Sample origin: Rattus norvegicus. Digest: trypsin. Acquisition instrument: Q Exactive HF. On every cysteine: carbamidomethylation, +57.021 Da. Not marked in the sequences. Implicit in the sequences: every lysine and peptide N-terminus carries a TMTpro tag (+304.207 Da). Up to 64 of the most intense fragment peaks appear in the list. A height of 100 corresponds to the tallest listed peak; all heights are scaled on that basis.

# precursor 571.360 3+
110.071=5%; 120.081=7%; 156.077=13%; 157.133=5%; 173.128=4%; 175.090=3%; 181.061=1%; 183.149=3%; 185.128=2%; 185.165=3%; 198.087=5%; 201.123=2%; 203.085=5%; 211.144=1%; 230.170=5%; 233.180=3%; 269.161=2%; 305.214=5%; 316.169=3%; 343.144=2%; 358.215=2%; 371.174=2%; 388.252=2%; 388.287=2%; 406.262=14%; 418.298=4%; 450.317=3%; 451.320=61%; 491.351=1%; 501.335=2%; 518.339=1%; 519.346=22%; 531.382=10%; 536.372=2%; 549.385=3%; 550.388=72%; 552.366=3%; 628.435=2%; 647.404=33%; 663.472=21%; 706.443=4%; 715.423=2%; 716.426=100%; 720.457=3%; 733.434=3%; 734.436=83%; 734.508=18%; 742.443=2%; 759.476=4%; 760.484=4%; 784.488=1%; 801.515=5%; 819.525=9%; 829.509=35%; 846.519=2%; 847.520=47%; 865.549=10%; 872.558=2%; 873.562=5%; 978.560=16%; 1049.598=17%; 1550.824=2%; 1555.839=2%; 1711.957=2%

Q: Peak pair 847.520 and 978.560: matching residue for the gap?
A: The gap comes to 131.040. The residue that fits is methionine (M), residue mass 131.040.

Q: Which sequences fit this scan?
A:
1. TIQSIMAIVK - almost certain, 99%

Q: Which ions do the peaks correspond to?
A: int. AI-CO = 157.133, int. SI-CO = 173.128, int. MA-CO = 175.090, int. AI = 185.128, int. SI = 201.123, int. MA = 203.085, cleaved tag = 305.214, int. IMA = 316.169, b1 = 406.262, y1 = 451.320, a2 = 491.351, b2-H2O = 501.335, b2 = 519.346, y2 = 550.388, b3 = 647.404, y3 = 663.472, a4 = 706.443, b4-H2O = 716.426, b4 = 734.436, y4 = 734.508, a5 = 819.525, b5-H2O = 829.509, b5 = 847.520, y5 = 865.549, b6 = 978.560, b7 = 1049.598

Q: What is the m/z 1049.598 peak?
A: At m/z 1049.598 the ion is b7, which denotes the first 7 residues (TIQSIMA), charge 1+.